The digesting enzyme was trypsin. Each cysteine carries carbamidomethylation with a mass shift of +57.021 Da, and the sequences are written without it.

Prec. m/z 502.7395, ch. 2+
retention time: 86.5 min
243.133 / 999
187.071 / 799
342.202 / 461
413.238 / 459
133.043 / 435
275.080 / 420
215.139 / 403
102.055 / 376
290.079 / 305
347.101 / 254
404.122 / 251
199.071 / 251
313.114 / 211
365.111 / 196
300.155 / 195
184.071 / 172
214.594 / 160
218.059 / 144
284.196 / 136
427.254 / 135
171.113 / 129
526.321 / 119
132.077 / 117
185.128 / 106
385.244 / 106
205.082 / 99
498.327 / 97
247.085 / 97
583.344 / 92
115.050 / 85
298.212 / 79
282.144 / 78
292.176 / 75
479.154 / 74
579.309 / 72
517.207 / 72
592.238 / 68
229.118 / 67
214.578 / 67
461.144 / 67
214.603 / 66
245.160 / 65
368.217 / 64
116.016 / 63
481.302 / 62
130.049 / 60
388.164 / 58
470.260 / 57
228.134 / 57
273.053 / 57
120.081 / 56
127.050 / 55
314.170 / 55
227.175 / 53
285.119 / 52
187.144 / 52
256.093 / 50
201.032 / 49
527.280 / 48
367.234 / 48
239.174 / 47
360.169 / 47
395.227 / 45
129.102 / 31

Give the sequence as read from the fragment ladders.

For the precursor at m/z 502.7395 in charge state 2+, the neutral mass is 1003.464 Da.

y series read C-terminus first; origin at water plus a proton (19.018):
y 205.082: +186.064 = possibly W, or A + D, or E + G
y 365.111: +160.029 = C(+57.02)
y 479.154: +114.043 = a mass that would fit N, or G + G
y 592.238: +113.084 = L/I
MH+ minus the last y ion: 412.23 = an open gap

b-ion series, N-terminus onward, starting at 1.007 (a proton):
b2 243.133: +242.126 = possibly E + L/I, or K + N
b3 342.202: +99.069 = V
b4 413.238: +71.036 = A
b5 526.321: +113.083 = L/I
b6 583.344: +57.023 = G

The complement of y 365.111 lies 57.02 from b 583.344: G

These steps get as far as {242.126}VALGGC{186.064}, leaving the gaps open. L is written for L/I.

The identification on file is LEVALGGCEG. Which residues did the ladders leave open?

Gap 242.126 -> LE (242.127)
Gap 186.064 -> EG (186.064)
The peptide's calculated mass is 1003.464 Da.

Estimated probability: 99%
Interpreted peaks: Imm-E at 102.055; int. GG at 115.050; Imm-C(cam) at 133.043; int. VA at 171.113; int. AL at 185.128; y2-H2O at 187.071; y2 at 205.082; a2 at 215.139; int. GC at 218.059; int. LGG at 228.134; int. EV at 229.118; b2 at 243.133; int. GGC at 275.080; int. EVA-H2O at 282.144; int. VAL at 284.196; int. CE at 290.079; int. EVA at 300.155; b3 at 342.202; y3-H2O at 347.101; y3 at 365.111; a4 at 385.244; int. LGGC at 388.164; b4-H2O at 395.227; y4-H2O at 404.122; b4 at 413.238; y5-H2O at 461.144; y5 at 479.154; a5 at 498.327; b5 at 526.321; b6 at 583.344; y6 at 592.238